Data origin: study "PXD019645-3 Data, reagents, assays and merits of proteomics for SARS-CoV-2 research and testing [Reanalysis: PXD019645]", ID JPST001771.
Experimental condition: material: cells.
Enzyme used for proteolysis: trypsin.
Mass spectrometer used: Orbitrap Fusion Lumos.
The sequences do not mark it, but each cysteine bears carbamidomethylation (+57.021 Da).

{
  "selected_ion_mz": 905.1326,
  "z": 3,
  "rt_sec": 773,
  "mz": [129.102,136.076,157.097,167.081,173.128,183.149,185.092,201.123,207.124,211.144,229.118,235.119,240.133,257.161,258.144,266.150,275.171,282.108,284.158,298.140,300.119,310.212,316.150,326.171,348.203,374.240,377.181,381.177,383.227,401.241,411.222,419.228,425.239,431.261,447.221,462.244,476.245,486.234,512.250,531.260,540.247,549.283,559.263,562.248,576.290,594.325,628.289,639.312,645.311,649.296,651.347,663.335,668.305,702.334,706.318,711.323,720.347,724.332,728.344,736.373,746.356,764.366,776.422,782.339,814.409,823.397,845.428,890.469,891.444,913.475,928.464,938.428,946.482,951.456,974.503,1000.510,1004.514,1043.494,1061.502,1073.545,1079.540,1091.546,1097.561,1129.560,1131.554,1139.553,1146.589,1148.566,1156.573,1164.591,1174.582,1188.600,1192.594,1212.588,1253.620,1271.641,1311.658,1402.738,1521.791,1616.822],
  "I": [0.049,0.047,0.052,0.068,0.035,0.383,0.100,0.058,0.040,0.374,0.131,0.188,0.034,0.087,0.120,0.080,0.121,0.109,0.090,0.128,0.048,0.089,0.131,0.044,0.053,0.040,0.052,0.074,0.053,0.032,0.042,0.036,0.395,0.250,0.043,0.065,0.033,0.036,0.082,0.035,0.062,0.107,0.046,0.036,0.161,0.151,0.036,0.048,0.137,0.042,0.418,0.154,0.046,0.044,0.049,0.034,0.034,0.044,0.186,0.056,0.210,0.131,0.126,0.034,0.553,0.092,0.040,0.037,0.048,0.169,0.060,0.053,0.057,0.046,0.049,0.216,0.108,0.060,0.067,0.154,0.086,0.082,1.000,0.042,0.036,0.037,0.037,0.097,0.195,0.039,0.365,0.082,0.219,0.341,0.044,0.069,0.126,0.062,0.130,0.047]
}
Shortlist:
1) IDSIPHLNNSTPLVDPSVYGYGVQK [99%]
Modifications: none; Monoisotopic mass: 2712.3759 Da; Share of listed intensity explained: 72%; Backbone bonds with an ion: 18 of 24; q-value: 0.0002; Observed mass: 2712.376 Da
Fragment annotation:
1097.561 y10
814.409 y7
651.347 y6
425.239 internal PLVD
183.149 internal IP-CO
211.144 internal IP
1174.582 b11-H2O
1212.588 y11
431.261 y4
1192.594 b11
1000.510 y9
235.119 internal PH
913.475 y8
576.290 internal PHLNN
1073.545 b10-H2O
594.325 y5
229.118 b2
316.150 b3
1521.791 y14
298.140 b3-H2O
776.422 b7
1311.658 y12
275.171 y2
258.144 y2-NH3
282.108 internal DPS-H2O
1004.514 b9
549.283 y10 2+
185.092 internal PS
284.158 internal PSV
310.212 internal PLV
257.161 y2-H2O
1091.546 b10
266.150 internal PSV-H2O
1271.641 b12-H2O
167.081 internal PS-H2O
462.244 internal PHLN
1402.738 b13
201.123 a2
348.203 internal IPH
377.181 internal GYGV
157.097 internal GV
129.102 y1-H2O
300.119 internal DPS
136.076 imm. Y
1616.822 b15
447.221 internal PSVY
411.222 b4-H2O
207.124 internal PH-CO
374.240 y3
890.469 b8